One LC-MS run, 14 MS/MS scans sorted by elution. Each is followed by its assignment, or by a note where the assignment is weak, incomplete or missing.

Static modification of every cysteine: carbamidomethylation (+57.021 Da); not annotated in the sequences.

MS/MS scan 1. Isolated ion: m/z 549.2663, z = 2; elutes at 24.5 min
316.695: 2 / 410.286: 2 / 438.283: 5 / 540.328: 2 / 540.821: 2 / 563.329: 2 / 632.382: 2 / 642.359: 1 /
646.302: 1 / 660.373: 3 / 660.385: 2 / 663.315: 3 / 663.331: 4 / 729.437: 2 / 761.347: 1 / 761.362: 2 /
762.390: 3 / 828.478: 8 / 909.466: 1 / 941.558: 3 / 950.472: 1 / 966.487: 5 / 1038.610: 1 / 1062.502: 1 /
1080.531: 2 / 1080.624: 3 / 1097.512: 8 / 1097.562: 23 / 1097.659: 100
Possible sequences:
  MGFVNKMDR	90%
Bonds covered: 4 of 8; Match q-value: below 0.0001
Annotated peaks: 646.302: y5-17 | 663.331: y5 | 762.390: y6 | 909.466: y7 | 966.487: y8

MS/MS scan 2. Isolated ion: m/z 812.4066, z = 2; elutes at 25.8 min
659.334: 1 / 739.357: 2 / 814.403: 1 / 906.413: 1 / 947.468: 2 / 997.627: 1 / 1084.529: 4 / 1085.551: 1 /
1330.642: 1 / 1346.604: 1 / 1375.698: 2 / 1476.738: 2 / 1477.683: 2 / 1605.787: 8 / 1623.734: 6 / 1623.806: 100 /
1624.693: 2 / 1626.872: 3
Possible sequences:
  FTYKHNDIESLEK	90%
Bonds covered: 6 of 12; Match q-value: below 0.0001
Annotated peaks: 659.334: b5-18 | 739.357: b12^2 | 906.413: b7 | 947.468: y8 | 1084.529: y9 | 1330.642: b11-18 | 1375.698: y11 | 1476.738: y12 | 1477.683: b12 | 1623.806: parent

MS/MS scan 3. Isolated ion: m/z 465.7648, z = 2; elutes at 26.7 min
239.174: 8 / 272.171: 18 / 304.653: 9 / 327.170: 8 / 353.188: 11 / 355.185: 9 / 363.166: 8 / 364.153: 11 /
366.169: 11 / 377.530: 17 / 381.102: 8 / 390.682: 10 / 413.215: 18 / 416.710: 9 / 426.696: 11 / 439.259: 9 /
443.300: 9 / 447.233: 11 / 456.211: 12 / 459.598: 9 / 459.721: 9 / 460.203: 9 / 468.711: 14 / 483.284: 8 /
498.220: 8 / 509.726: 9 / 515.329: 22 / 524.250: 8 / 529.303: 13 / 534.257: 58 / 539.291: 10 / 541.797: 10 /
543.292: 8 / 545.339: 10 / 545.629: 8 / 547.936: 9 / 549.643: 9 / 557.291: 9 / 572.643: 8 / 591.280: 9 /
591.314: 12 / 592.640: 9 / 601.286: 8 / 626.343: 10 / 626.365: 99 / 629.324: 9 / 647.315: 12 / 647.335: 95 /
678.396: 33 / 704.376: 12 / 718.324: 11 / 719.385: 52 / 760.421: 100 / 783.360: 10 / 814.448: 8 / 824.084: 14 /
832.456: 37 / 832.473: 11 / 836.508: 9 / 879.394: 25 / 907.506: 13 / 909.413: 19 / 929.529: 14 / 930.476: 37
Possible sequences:
  GIILNSDAK	90%
Bonds covered: 3 of 8; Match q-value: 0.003
Annotated peaks: 534.257: y5 | 629.324: y6-18 | 647.335: y6 | 760.421: y7

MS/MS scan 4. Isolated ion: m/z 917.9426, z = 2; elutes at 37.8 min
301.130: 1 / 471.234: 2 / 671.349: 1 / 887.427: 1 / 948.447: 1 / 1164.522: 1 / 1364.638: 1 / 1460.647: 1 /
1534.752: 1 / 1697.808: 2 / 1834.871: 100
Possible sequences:
  HYGISITDLCGNEVEK	90%
Bonds covered: 6 of 15; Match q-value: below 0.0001
Annotated peaks: 301.130: b2 | 471.234: b4 | 671.349: b6 | 887.427: b8 | 948.447: y8 | 1164.522: y10 | 1364.638: y12 | 1460.647: b13 | 1534.752: y14 | 1697.808: y15 | 1834.871: parent

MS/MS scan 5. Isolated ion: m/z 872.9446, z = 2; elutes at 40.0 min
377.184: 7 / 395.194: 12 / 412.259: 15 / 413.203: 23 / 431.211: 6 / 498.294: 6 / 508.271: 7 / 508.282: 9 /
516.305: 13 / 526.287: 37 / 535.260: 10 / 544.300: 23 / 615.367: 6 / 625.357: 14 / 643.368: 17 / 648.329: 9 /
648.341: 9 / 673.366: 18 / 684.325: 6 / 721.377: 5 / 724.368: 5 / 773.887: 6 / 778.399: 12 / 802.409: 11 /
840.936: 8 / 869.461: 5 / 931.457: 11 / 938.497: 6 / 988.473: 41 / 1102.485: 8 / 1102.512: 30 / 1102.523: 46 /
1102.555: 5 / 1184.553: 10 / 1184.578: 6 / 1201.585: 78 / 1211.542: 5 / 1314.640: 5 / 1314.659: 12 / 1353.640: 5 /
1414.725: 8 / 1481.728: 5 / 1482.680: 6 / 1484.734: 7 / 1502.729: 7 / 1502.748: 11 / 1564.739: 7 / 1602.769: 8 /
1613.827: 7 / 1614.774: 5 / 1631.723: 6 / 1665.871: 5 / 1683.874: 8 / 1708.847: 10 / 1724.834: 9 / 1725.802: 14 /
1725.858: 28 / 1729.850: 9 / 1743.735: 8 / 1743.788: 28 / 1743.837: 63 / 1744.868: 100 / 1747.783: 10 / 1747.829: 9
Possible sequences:
  ELSTIVNGEEFNPAPK	99%
Bonds covered: 9 of 15; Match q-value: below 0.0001
Annotated peaks: 412.259: y4 | 413.203: b4-18 | 431.211: b4 | 516.305: a5 | 526.287: b5-18 | 544.300: b5 | 615.367: a6 | 625.357: b6-18 | 643.368: b6 | 673.366: y6 | 802.409: y7 | 931.457: y8 | 988.473: y9 | 1102.512: y10 | 1184.553: y11-17 | 1201.585: y11 | 1314.659: y12 | 1484.734: y14-18 | 1502.748: y14 | 1744.868: parent

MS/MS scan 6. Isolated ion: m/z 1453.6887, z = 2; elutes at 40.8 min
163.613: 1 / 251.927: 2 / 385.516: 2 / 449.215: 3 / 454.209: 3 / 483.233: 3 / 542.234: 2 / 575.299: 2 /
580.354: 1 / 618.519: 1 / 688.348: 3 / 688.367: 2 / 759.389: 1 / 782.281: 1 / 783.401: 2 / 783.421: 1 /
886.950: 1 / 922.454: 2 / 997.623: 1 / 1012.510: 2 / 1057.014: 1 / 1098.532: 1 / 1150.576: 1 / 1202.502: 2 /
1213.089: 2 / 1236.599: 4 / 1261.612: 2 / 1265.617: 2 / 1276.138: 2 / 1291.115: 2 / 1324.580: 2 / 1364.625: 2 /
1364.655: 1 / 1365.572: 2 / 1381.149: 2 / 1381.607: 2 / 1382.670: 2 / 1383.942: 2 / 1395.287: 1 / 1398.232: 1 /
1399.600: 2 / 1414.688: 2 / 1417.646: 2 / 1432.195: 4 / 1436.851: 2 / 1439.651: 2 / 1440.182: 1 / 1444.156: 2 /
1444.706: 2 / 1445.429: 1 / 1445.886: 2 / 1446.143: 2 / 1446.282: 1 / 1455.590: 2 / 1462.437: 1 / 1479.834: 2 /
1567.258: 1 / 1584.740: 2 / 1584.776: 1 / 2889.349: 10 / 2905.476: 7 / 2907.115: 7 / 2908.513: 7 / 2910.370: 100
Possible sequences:
  GPTASAGQLGATHSQAFESWYANCPGLK	90%
Bonds covered: 7 of 27; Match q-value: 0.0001
Annotated peaks: 688.348: y6 | 759.389: y7 | 783.401: b9 | 922.454: y8 | 1012.510: b12 | 1236.599: b14 | 1364.655: b15

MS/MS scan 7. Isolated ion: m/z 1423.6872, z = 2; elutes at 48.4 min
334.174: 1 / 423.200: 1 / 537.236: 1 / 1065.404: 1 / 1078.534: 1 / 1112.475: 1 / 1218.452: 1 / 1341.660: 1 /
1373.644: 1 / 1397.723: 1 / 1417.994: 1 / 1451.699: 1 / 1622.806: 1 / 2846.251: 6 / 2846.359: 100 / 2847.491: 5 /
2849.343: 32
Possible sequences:
  GHLDNISNNM(ox)LIGAVNAFNMETNNVK	60%
  another sequence or form	40%
Annotated peaks: 423.200: b4 | 537.236: b5 | 1112.475: b10 | 1451.699: y13 | 2846.359: parent

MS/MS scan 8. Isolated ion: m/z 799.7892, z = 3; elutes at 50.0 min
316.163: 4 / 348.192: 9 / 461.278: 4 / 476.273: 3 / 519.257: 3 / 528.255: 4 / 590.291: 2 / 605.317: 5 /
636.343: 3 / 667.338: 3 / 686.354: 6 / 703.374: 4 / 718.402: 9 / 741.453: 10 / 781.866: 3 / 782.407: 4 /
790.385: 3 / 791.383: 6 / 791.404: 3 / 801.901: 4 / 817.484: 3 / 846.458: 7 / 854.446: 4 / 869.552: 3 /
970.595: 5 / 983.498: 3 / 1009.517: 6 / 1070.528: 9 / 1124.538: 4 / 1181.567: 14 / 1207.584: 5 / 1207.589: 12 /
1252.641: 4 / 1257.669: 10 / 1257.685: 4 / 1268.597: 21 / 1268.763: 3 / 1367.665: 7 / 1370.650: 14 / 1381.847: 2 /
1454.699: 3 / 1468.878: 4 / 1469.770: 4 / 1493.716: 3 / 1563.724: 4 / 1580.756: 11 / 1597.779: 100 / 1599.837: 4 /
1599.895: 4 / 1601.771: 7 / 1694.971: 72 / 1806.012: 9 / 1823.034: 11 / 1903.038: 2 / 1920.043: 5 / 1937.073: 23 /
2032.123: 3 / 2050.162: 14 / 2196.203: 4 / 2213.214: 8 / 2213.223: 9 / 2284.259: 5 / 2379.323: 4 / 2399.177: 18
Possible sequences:
  IAYLNQPESLNALTKPALAELK	99%
Bonds covered: 12 of 21; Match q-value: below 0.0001
Annotated peaks: 348.192: b3 | 461.278: b4 | 519.257: int YLNQ | 686.354: b6-17 | 703.374: b6 | 741.453: y7 | 869.552: y8 | 970.595: y9 | 1268.763: y12 | 1381.847: y13 | 1468.878: y14 | 1694.971: y16 | 1806.012: y17-17 | 1823.034: y17 | 1937.073: y18 | 2050.162: y19 | 2196.203: y20-17 | 2213.214: y20 | 2284.259: y21
Probably mixed in: NLYHSEAFSINFR (2+), giving 528.255: b4 | 983.498: y8 | 1070.528: y9 | 1207.589: y10 | 1370.650: y11

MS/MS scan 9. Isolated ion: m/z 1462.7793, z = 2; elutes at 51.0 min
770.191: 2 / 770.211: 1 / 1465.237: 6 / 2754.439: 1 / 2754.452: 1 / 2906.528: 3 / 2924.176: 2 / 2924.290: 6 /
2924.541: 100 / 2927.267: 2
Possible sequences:
  IGPGVSLGNNTVIVNSNIENSLIQENTK	60%
  another sequence or form	40%
Annotated peaks: 2754.439: y26 | 2924.541: parent

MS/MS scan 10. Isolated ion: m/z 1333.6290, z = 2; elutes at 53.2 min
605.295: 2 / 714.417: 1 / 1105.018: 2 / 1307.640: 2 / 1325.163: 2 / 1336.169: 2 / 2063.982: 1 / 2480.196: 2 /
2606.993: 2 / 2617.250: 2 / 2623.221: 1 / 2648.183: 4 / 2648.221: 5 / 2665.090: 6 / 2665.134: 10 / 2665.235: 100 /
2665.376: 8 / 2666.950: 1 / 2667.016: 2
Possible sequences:
  GESIAFPYDTNSMQFTYNGSPLVK	60%
  another sequence or form	40%
Annotated peaks: 605.295: b6 | 714.417: y7 | 1105.018: y19^2 | 2480.196: y22

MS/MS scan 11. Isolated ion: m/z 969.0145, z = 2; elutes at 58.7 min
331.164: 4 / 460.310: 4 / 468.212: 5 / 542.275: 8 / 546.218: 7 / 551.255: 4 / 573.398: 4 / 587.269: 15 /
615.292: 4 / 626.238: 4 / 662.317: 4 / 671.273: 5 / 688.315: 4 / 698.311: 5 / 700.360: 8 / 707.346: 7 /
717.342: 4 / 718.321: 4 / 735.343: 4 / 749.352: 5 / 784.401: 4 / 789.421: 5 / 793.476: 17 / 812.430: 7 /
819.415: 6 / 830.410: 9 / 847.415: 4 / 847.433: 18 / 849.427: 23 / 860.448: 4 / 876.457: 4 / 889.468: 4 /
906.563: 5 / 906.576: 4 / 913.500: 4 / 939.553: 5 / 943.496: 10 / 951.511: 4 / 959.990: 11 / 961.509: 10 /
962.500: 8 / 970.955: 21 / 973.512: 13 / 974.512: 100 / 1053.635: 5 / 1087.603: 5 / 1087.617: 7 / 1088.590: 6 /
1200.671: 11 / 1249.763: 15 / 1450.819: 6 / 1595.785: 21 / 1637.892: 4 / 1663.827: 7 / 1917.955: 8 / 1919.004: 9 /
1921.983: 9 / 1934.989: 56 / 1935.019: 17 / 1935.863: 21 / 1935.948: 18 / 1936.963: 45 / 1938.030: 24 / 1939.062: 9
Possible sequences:
  GSDVQSNPVFLGYIVITK	90%
Bonds covered: 7 of 17; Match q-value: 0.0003
Annotated peaks: 460.310: y4 | 573.398: y5 | 671.273: b7-17 | 793.476: y7 | 906.563: y8 | 1053.635: y9 | 1249.763: y11 | 1450.819: y13

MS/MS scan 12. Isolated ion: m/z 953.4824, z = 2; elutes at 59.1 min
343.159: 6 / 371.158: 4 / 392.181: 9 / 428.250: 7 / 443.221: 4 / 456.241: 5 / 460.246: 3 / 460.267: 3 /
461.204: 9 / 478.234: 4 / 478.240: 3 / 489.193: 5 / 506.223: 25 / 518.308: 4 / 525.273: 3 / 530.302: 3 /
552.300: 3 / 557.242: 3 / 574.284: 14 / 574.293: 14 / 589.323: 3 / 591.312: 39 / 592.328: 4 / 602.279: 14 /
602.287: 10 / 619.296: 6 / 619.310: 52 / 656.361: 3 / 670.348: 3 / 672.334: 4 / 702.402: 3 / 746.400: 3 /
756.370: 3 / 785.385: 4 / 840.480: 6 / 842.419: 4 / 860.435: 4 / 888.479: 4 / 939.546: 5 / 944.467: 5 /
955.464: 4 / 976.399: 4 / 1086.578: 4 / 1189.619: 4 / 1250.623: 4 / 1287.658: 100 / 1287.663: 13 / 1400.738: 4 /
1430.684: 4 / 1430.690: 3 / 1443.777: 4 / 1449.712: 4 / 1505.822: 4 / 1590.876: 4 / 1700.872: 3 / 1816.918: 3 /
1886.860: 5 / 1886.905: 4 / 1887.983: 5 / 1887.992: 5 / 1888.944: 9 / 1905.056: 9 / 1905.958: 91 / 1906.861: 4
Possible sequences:
  YLDNIPSTNWLEELAK	90%
Bonds covered: 6 of 15; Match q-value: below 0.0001
Annotated peaks: 343.159: int LDN | 392.181: b3 | 489.193: b4-17 | 506.223: b4 | 589.323: y5 | 591.312: a5 | 602.279: b5-17 | 619.310: b5 | 702.402: y6 | 785.385: b7-18 | 888.479: y7 | 944.467: parent-18^2 | 1287.658: y11 | 1400.738: y12 | 1905.958: parent

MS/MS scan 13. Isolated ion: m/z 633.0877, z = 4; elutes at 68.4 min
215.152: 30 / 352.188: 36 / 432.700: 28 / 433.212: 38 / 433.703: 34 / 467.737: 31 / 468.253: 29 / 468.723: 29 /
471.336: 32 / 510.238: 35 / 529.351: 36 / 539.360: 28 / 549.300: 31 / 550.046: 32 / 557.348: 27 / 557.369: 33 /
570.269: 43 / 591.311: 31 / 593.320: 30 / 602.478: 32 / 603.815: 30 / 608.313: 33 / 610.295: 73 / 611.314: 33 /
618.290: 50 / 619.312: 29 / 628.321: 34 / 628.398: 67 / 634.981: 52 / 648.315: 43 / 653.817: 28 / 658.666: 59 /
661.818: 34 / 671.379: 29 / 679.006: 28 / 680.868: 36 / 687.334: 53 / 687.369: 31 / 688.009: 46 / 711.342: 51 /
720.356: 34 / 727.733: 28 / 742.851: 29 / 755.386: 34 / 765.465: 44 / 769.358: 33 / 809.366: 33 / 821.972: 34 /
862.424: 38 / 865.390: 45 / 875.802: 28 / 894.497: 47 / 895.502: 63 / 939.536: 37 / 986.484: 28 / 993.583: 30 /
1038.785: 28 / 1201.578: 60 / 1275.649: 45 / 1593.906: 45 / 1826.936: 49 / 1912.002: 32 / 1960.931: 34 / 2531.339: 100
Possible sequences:
  VAYHEAGHATISWLVEHASPLLK	90%
Bonds covered: 9 of 22; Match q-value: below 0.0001
Annotated peaks: 468.723: b9^2 | 510.238: b10-18^2 | 539.360: y5-18 | 557.369: y5 | 610.295: b12-18^2 | 619.312: b12^2 | 628.398: y6 | 687.334: b19^3 | 765.465: y7 | 865.390: b8 | 894.497: y8 | 993.583: y9 | 1593.906: y14

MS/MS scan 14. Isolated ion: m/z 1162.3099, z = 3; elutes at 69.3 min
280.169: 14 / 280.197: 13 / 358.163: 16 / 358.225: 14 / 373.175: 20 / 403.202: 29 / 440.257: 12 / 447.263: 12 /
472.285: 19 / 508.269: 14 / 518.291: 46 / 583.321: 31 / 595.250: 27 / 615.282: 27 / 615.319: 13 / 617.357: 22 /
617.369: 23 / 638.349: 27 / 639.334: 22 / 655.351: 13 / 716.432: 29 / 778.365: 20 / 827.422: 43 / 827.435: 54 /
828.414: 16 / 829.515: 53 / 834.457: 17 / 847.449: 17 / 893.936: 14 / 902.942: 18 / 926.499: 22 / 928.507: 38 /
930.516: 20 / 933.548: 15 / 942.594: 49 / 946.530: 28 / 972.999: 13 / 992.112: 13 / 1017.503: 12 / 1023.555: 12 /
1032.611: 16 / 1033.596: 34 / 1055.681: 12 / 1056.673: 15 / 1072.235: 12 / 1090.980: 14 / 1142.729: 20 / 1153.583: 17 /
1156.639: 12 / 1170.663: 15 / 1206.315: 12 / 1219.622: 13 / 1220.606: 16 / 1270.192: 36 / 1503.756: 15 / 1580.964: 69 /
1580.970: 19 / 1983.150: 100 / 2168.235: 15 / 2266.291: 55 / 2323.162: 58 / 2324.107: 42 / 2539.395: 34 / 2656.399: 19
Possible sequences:
  FIDGSILTVSDAPWPGFTPDLLSIILVVATQAK	90%
Bonds covered: 13 of 32; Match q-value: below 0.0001
Annotated peaks: 373.175: int IDGS | 447.263: y4 | 518.291: y5 | 615.282: int PGFTPD | 615.319: b6-18 | 617.357: y6 | 716.432: y7 | 829.515: y8 | 847.449: b8 | 928.507: b9-18 | 942.594: y9 | 946.530: b9 | 1055.681: y10 | 1142.729: y11 | 1156.639: parent-17^3 | 1219.622: b12 | 1270.192: y24^2 | 1580.964: y15 | 1983.150: y19 | 2266.291: y21 | 2539.395: y24 | 2656.399: b25

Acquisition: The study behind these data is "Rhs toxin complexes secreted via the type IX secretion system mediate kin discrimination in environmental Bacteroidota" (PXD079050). In terms of species, the sample is from Chryseobacterium nematophagum. Experimental condition: material: culture supernatant (secreted proteins); time: overnight culture; extract: TCA precipitation. enzyme=trypsin. Data were collected on timsTOF HT.